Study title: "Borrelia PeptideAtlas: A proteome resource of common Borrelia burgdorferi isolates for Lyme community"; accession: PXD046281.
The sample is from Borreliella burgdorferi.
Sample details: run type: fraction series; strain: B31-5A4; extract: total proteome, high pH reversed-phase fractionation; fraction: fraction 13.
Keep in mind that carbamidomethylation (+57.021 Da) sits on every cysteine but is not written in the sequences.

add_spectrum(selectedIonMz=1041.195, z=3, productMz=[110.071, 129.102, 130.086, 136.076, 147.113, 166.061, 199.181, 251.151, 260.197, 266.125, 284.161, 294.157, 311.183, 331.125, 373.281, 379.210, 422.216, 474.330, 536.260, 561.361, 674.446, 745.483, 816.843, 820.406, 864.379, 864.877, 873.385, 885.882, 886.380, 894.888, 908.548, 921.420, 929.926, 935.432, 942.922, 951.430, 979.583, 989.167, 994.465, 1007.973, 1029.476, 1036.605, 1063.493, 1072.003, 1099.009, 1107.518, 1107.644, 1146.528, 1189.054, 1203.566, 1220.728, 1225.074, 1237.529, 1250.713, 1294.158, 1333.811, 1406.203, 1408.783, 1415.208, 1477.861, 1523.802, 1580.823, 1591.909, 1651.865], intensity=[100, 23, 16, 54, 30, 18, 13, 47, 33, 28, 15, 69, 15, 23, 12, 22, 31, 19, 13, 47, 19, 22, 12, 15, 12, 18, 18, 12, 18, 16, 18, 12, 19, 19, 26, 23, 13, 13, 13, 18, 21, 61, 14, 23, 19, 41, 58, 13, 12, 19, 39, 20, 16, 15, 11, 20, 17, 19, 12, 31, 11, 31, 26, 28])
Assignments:
- imm. H, 110.071
- y1-H2O, 129.102
- y1-NH3, 130.086
- imm. Y, 136.076
- y1, 147.113
- y2, 260.197
- internal HQ, 266.125
- y3, 373.281
- y4, 474.330
- y5, 561.361
- y6, 674.446
- y7, 745.483
- b16-H2O++, 885.882
- b16-H2O++ M+1, 886.380
- b16++, 894.888
- y8, 908.548
- b8, 935.432
- b17++, 951.430
- y9, 979.583
- b18++, 1007.973
- y10, 1036.605
- b20++, 1072.003
- b21-NH3++, 1099.009
- b21++, 1107.518
- y11, 1107.644
- b22++, 1189.054
- y12, 1220.728
- y25++, 1294.158
- y13, 1333.811
- y27-H2O++, 1406.203
- y27++, 1415.208
- y15, 1477.861
- y16, 1591.909
Peptide call: (ac)-IHQNN(deam)GLDTENNHNGSLLAGAYAISTLIK (confidence 0.75) or (ac)-IHQN(deam)NGLDTENNHNGSLLAGAYAISTLIK (confidence 0.10) or (ac)-IHQ(deam)NNGLDTENNHNGSLLAGAYAISTLIK (confidence 0.05)
The fragments leave the site open.
Measured neutral mass: 3120.563 Da